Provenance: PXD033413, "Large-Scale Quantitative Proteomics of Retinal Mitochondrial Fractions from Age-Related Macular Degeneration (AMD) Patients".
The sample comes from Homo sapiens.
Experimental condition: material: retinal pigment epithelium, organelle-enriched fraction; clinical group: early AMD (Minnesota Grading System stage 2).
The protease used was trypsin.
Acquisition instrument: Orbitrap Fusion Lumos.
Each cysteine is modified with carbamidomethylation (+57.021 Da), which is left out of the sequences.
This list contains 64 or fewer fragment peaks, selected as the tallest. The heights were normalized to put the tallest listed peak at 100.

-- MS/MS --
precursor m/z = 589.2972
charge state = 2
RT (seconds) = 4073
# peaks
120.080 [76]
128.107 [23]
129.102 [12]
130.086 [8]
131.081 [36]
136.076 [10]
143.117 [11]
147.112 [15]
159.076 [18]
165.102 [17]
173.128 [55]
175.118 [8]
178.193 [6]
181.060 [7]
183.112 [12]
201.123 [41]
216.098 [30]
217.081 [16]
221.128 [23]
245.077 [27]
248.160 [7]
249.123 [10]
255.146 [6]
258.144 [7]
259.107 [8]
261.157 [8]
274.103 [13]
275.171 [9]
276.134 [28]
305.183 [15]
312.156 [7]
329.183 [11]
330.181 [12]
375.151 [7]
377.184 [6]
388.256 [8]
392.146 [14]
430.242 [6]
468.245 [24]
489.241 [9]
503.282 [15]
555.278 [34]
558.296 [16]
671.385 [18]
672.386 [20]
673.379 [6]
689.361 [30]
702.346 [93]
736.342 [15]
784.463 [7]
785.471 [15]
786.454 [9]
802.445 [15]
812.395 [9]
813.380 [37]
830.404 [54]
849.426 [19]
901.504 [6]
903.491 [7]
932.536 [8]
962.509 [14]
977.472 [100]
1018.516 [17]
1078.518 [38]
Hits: {"VTFQFSYGTK": 0.99}
Modified residues: none
Mass error: -1.4 ppm
Share of listed intensity explained: 57%
Bonds covered: 9 of 9
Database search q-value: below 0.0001
Source protein: Sorting and assembly machinery component 50 homolog (SAMM50, Q9Y512)
Precursor neutral mass: 1176.580 Da
Order not fixed by the main ion series: none
Peak identities:
* 977.472 = y8+
* 702.346 = y6+
* 120.080 = immonium F
* 173.128 = a2+
* 830.404 = y7+
* 201.123 = b2+
* 1078.518 = y9+
* 813.380 = y7-NH3+
* 555.278 = y5+
* 276.134 = internal-FQ
* 468.245 = y4+
* 221.128 = internal-TF-CO
* 305.183 = y3+
* 147.112 = y1+
* 129.102 = y1-H2O+
* 330.181 = b3-H2O+
* 183.112 = b2-H2O+
* 136.076 = immonium Y
* 249.123 = internal-TF
* 489.241 = y8++
* 812.395 = y7-H2O+
* 130.086 = y1-NH3+
* 248.160 = y2+
* 377.184 = internal-TFQ
Probably mixed in: SADTLWDIQK (2+), giving b2+ 159.076, b3+ 274.103, y2+ 275.171, b4+ 375.151, y3+ 388.256, y4+ 503.282, y5+ 689.361, y6+ 802.445, y7+ 903.491, y8+ 1018.516